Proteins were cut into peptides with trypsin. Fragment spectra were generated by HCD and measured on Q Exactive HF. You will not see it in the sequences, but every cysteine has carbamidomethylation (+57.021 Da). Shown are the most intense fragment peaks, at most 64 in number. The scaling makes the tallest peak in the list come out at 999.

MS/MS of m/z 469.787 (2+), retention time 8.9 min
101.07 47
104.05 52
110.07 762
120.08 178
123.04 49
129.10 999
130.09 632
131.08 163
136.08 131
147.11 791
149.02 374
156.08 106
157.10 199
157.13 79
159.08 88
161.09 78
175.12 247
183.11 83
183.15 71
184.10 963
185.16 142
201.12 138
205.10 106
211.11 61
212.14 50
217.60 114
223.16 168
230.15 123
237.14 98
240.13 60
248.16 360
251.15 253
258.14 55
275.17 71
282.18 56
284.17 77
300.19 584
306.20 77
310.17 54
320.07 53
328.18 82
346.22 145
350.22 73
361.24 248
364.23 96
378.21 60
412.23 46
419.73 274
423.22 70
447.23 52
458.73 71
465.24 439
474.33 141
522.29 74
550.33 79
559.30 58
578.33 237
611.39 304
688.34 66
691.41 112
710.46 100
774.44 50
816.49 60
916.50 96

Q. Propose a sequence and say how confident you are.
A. K(+100.02)VHILTK (very likely)

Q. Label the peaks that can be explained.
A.
  147.11 y1
  248.16 y2
  361.24 y3
  474.33 y4
  611.39 y5
  306.20 y5^2+
  710.46 y6
  328.18 b2
  465.24 b3
  578.33 b4
  691.41 b5
  129.10 y1-18
  130.09 y1-17
  230.15 y2-18
  310.17 b2-18
  201.12 a1
  300.19 a2
  550.33 a4
  223.16 HI-28 internal
  237.14 VH internal
  251.15 HI internal
  350.22 VHI internal
  364.23 HIL internal
  110.07 imm. H

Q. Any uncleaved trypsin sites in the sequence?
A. There are none.

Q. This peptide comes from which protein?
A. Propionyl-CoA carboxylase alpha chain, mitochondrial (Pcca, Q91ZA3), residues 631 to 637.

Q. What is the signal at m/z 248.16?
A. At m/z 248.16: y2, corresponding to the last 2 residues (TK), charge 1+.

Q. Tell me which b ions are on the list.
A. b2, b3, b4 and b5.